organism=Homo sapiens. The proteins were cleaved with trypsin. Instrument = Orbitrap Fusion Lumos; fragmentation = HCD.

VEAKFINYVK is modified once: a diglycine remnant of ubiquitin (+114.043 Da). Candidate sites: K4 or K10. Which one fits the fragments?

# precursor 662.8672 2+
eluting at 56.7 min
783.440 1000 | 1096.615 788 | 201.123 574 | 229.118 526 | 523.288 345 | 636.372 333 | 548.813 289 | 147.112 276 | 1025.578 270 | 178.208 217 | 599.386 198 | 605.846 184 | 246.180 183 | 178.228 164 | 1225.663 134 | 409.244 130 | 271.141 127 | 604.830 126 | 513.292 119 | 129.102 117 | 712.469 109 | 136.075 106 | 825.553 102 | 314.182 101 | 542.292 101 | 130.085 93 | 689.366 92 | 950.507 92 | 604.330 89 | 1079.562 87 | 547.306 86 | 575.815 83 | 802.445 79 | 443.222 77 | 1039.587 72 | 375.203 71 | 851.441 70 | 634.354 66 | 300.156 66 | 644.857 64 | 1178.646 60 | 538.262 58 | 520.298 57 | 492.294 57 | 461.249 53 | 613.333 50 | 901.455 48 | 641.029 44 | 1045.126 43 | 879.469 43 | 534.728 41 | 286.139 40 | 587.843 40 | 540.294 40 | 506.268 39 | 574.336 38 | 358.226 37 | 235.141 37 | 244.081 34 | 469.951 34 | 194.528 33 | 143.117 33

The modification is located at K4, i.e. VEAK[GG]FINYVK. It is K4, and not K10, that fits y1+ at 147.112, y5+ at 636.372 and y6+ at 783.440.

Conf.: 99%
Peaks accounted for: 783.440 -> y6+ | 1096.615 -> y8+ | 201.123 -> a2+ | 229.118 -> b2+ | 523.288 -> y4+ | 636.372 -> y5+ | 548.813 -> y8++ | 147.112 -> y1+ | 1025.578 -> y7+ | 246.180 -> y2+ | 1225.663 -> y9+ | 409.244 -> y3+ | 604.830 -> y9-H2O++ M+1 | 513.292 -> y7++ | 129.102 -> y1-H2O+ | 136.075 -> Y immonium | 314.182 -> internal AK[GG] | 542.292 -> b4+ | 130.085 -> y1-NH3+ | 689.366 -> b5+ | 604.330 -> y9-H2O++ | 802.445 -> b6+ | 443.222 -> internal EAK[GG] | 375.203 -> internal FIN | 300.156 -> b3+ | 538.262 -> internal FINY | 461.249 -> internal AK[GG]F | 613.333 -> y9++ | 540.294 -> y8-NH3++ | 574.336 -> internal AK[GG]FI